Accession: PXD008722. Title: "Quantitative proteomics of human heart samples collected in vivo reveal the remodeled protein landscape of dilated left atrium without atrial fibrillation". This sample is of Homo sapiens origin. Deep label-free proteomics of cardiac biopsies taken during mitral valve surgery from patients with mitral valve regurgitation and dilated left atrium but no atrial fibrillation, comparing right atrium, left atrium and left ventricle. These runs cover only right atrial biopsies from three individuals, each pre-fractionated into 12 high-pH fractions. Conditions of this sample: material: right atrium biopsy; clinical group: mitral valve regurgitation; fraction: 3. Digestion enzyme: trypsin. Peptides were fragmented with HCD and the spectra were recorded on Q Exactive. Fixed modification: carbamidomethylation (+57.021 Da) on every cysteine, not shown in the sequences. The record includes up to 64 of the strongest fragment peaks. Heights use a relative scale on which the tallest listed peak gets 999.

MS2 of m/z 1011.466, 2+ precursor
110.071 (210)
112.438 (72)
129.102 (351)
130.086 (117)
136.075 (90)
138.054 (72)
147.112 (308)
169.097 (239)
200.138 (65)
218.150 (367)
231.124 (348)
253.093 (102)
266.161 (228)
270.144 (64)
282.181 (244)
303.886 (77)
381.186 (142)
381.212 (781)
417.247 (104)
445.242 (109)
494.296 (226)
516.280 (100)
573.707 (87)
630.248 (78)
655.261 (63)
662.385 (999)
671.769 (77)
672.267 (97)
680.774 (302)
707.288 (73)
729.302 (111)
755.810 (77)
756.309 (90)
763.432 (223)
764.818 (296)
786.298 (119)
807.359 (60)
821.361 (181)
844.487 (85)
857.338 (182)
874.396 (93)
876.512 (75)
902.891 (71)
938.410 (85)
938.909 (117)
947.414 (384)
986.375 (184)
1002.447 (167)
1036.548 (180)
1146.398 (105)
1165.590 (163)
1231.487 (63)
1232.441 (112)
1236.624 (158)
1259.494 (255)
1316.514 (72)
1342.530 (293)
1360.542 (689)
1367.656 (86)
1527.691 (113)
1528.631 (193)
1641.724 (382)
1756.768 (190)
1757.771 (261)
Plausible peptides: {"KHNN[+0.9840]CMAECLTPAIYAK": "fair, 80%", "KHN[+0.9840]NCMAECLTPAIYAK": "speculative, 20%"}
Positional isomers that this scan does not fully resolve.
Source protein: Creatine kinase S-type, mitochondrial (CKMT2, P17540); Neutral mass: 2020.917 Da
Marked peaks, taking the likeliest candidate: 147.112 (y1), 218.150 (y2), 381.212 (y3), 494.296 (y4), 662.385 (y6), 763.432 (y7), 876.512 (y8), 1036.548 (y9), 1165.590 (y10), 1236.624 (y11), 1367.656 (y12), 1527.691 (y13), 1756.768 (y15), 947.414 (y16^2), 266.161 (b2), 655.261 (b5), 786.298 (b6), 857.338 (b7), 986.375 (b8), 573.707 (b9^2), 1259.494 (b10), 630.248 (b10^2), 1360.542 (b11), 680.774 (b11^2), 729.302 (b12^2), 1528.631 (b13), 764.818 (b13^2), 1641.724 (b14), 821.361 (b14^2), 902.891 (b15^2), 938.410 (b16^2), 129.102 (y1-18), 130.086 (y1-17), 200.138 (y2-18), 938.909 (y16-17^2), 1342.530 (b11-18), 671.769 (b11-18^2), 755.810 (b13-18^2), 756.309 (b13-17^2), 169.097 (int. PA), 270.144 (int. TPA), 282.181 (int. PAI), 445.242 (int. PAIY), 516.280 (int. PAIYA), 110.071 (H immonium), 136.075 (Y immonium), 672.267 (b11-18^2 isotope), 1757.771 (y15 isotope)